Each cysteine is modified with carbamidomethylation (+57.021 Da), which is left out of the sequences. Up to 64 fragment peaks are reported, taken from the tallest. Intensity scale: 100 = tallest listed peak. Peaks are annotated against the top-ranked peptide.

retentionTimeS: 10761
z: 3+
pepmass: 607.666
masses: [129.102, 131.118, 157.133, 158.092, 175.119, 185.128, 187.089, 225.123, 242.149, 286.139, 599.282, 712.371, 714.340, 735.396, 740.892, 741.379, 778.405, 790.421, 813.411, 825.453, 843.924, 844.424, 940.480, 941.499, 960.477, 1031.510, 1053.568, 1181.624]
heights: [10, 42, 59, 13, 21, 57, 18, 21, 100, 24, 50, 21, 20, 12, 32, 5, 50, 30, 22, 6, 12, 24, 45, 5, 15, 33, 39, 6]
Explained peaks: y1 at 175.119 | y5 at 599.282 | y6 at 712.371 | y7 at 825.453 | y8 at 940.480 | y9 at 1053.568 | y10 at 1181.624 | y13++ at 740.892 | y14++ at 790.421 | b2 at 242.149 | y1-NH3 at 158.092 | b2-NH3 at 225.123 | internal VAD at 286.139
First choice: LQVADLQLDLISHEAR
Probability correct: 99%
Calculated monoisotopic mass: 1819.9792 Da | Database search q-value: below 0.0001 | Observed mass: 1819.976 Da | Order not shown by the fragments: L1-Q2, A4-L6, S12-A15
Likely interfering peptide: LAAFVDAFYAK, 2+, precursor 608.32. Ions: b2 at 185.128 | y6 at 714.340 | y7 at 813.411 | y8 at 960.477 | y9 at 1031.510

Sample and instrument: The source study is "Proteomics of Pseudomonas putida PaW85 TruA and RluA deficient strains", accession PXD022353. Sample species: Pseudomonas putida KT2440. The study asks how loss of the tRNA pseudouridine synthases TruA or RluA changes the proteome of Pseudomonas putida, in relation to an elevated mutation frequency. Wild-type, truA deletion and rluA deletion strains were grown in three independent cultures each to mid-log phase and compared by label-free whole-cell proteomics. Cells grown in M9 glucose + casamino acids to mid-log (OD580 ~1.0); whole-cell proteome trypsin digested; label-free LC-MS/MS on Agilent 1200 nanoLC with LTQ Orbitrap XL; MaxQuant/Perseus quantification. Sample details: strain: PaW85 (KT2440 isogenic); material: whole cells; genotype: rluA deletion; medium: M9 glucose + casamino acids; time: mid-log phase. Peptides were produced with trypsin as the protease. Recorded on LTQ Orbitrap XL.